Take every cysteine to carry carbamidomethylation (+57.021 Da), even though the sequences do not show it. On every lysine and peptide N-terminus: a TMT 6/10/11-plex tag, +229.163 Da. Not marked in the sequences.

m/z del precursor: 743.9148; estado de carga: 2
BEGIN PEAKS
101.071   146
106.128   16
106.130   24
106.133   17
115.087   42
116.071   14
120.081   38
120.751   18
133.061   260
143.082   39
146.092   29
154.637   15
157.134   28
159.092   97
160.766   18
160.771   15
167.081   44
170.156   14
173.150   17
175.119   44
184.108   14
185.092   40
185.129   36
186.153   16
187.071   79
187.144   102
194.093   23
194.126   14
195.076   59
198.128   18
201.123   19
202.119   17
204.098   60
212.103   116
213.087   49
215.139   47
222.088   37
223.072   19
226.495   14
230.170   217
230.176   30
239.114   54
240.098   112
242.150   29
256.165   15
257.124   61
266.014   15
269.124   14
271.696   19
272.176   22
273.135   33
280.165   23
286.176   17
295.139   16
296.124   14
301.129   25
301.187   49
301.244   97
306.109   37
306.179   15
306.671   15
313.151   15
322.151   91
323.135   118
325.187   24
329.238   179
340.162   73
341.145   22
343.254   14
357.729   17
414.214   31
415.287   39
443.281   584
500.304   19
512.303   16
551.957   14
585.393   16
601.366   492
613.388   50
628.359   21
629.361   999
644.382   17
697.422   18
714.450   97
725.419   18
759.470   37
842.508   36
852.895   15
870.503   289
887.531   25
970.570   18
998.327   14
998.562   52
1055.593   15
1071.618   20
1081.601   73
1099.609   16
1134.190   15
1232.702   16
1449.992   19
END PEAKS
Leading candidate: VNWIQQTIAAN - very high, 99%
Mods: only the fixed ones | Elemental formula: C64[13C]4H108N17[15N]O19 | Calculated mass: 1485.8143 Da | Precursor error: +0.5 ppm | Explained intensity: 68% | Protein's organism: Sus scrofa | Measured neutral mass: 1485.815 Da | Specificity: one end was not made by the enzyme
Matched peaks:
629.36,b3
443.28,b2
601.37,a3
870.50,b5
133.06,y1
230.17,tag ion
329.24,b1
101.07,Q immonium
187.14,int(TI-CO)
159.09,W immonium
301.24,a1
187.07,y2-NH3
1081.60,b7-H2O
257.12,y3-H2O
204.10,y2
998.56,b6
215.14,int(TI)
115.09,int(AA-CO)
143.08,int(AA)
415.29,a2
842.51,a5
185.13,int(IA)
273.14,int(NW-CO)
414.21,int(NWI)
242.15,int(IQ)
157.13,int(IA-CO)
301.13,int(NW)
1071.62,a7
970.57,a6
725.42,b4-NH3
286.18,int(TIA)
1099.61,b7
256.17,int(IAA)

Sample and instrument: Sample from Drosophila melanogaster. Sample details: material: whole embryos; time: 3-5 h after egg laying (post-MZT); extract: iPOND streptavidin pull-down of EdU-labelled nascent chromatin; multiplexed conditions: EdU pulse and thymidine chase replicates. Digestion: trypsin. Peptide fragmentation: HCD.